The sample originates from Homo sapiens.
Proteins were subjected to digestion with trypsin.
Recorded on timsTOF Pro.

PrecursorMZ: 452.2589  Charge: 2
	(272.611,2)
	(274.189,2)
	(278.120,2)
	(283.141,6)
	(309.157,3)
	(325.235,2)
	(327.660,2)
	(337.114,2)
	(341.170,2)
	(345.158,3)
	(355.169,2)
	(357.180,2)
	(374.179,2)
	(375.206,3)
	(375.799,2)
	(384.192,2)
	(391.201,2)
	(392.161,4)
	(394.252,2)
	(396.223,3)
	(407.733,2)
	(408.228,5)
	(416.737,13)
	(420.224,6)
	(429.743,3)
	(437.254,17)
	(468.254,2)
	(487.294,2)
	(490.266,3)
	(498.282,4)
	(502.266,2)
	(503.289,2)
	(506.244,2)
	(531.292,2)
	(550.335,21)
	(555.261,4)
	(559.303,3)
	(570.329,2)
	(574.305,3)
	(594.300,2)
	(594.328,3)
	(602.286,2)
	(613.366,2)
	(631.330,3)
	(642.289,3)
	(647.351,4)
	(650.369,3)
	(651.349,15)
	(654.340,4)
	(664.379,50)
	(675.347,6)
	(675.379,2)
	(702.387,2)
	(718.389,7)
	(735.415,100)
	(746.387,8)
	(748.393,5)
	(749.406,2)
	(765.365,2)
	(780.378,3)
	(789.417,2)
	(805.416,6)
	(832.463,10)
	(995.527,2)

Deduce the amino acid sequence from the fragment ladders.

The neutral mass is 902.503 Da for the 2+ precursor at m/z 452.2589.

y series, read from the C-terminus, beginning at water plus a proton (19.018):
y2 274.189: +255.171 = a gap (could be R + V, in either order)
y3 437.254: +163.065 = Y
y4 550.335: +113.081 = L/I
y5 664.379: +114.044 = N
y6 735.415: +71.036 = A
y7 832.463: +97.048 = P
Whole peptide (MH+) minus the last y ion: 71.05 = A

From these steps alone: APANLY[255.171 Da]. Read L as L or I.

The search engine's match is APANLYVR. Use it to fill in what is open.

VR accounts for the 255.171 gap (calc. 255.170).
Its calculated mass is 902.497 Da, and the precursor gives 902.503.

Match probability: 0.99
Interpreted peaks:
- y2, 274.19
- y3, 437.25
- y4, 550.34
- y5, 664.38
- y6, 735.42
- y7, 832.46
- y7 2+, 416.74
- y3-NH3, 420.22
- y5-NH3, 647.35
- y6-NH3, 718.39
- y7-NH3 2+, 408.23
- internal-PAN, 283.14
- internal-NLY, 391.20
- internal-PANL, 396.22
- internal-NLYV, 490.27